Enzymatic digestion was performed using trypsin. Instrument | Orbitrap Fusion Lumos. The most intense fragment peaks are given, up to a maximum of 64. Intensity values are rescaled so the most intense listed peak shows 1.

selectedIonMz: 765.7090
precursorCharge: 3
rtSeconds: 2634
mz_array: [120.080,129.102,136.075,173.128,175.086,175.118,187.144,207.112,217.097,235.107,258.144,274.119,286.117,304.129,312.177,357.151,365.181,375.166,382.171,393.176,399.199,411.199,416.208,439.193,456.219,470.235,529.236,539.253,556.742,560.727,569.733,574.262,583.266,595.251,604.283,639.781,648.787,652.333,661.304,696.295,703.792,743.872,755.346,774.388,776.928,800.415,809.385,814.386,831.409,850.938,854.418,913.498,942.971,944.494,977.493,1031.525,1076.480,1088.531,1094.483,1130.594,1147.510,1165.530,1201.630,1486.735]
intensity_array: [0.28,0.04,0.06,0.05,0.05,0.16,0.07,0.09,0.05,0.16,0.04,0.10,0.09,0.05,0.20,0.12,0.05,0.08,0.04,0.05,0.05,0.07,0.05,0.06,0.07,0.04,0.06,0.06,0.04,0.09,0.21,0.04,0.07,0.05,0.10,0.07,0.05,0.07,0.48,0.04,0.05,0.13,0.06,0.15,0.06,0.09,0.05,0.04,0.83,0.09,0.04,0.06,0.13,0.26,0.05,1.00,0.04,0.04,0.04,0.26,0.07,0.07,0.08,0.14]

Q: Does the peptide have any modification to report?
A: Yep: oxidation on W5.

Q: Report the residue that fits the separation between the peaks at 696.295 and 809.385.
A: With a residue mass of 113.084, leucine or isoleucine (L/I) matches the gap of 113.090.

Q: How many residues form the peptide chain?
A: The peptide is 22 residues long.

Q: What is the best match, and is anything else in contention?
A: FSGTW(ox)TIGGGNAVSLGLGYEHR 90%

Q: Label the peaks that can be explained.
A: {"F immonium": 120.080, "Y immonium": 136.075, "y1": 175.118, "a2": 207.112, "b2-H2O": 217.097, "b2": 235.107, "internal AVS": 258.144, "b3-H2O": 274.119, "internal GGGN": 286.117, "internal TW(ox)": 304.129, "y2": 312.177, "a4": 365.181, "b4-H2O": 375.166, "b4": 393.176, "y7^2+": 416.208, "b5": 595.251, "y4": 604.283, "y5": 661.304, "b6": 696.295, "y15^2+": 743.872, "y6": 774.388, "y16^2+": 800.415, "b7": 809.385, "y7-NH3": 814.386, "y7": 831.409, "y17^2+": 850.938, "y18-H2O^2+": 942.971, "y8": 944.494, "y9": 1031.525, "b11-H2O": 1076.480, "b11": 1094.483, "y10": 1130.594, "b12-H2O": 1147.510, "b12": 1165.530, "y11": 1201.630, "y15": 1486.735}

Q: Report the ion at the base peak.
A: The annotation at m/z 1031.525 is y9, which stands for the last 9 residues (SLGLGYEHR), charge 1+.

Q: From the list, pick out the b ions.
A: b2, b4, b5, b6, b7, b11 and b12.